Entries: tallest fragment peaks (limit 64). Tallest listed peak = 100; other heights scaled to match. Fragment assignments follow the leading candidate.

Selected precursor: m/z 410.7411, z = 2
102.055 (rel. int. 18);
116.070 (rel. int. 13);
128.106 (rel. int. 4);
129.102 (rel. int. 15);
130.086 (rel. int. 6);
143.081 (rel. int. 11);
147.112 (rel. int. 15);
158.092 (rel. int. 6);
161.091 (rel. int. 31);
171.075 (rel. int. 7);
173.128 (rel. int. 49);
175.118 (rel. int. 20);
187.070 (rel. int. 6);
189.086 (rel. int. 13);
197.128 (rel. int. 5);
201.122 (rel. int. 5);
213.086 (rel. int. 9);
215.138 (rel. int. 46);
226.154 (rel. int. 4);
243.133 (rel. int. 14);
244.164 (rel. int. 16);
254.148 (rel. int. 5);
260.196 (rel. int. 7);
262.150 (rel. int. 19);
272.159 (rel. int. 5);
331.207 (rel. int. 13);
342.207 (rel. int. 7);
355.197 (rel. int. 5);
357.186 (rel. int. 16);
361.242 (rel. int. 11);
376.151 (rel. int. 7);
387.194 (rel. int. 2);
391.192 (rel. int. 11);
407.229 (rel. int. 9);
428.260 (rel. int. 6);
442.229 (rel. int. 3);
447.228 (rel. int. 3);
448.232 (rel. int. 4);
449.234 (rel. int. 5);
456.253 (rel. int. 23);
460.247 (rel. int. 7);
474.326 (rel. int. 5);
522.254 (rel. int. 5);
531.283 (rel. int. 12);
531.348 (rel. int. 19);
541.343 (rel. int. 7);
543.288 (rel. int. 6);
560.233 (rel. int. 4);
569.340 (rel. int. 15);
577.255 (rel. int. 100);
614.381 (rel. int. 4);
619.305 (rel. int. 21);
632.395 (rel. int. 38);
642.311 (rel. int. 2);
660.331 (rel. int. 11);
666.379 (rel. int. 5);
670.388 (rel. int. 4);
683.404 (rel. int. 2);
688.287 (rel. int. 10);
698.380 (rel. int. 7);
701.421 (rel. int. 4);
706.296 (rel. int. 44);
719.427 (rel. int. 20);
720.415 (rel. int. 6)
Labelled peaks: {"y1": 147.11, "y2": 260.20, "y3": 361.24, "y4": 474.33, "y5": 531.35, "y6": 632.40, "y7": 719.43, "b2": 189.09, "y1-18": 129.10, "y1-17": 130.09, "y6-18": 614.38, "y7-18": 701.42, "b2-18": 171.08, "b5-18": 442.23, "a2": 161.09, "internal TGL-18": 254.15, "internal TGL": 272.16}
Top candidate: TSTGLTLK
ID confidence: very high
Theoretical neutral mass: 819.4702 Da | Precursor error: -3.1 ppm | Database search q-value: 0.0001 | Species: Vibrio cholerae

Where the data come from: Sample origin: Vibrio cholerae O1 biovar El Tor str. N16961. Recorded for this sample: material: cell lysate immunoprecipitate; genotype: wild type with SPA-tagged vcdP over-expression plasmid; treatment: anti-FLAG pull-down; medium: LB; time: mid-log phase. The digesting enzyme was trypsin. The measurements used Q Exactive Plus as the mass spectrometer and HCD for fragmentation.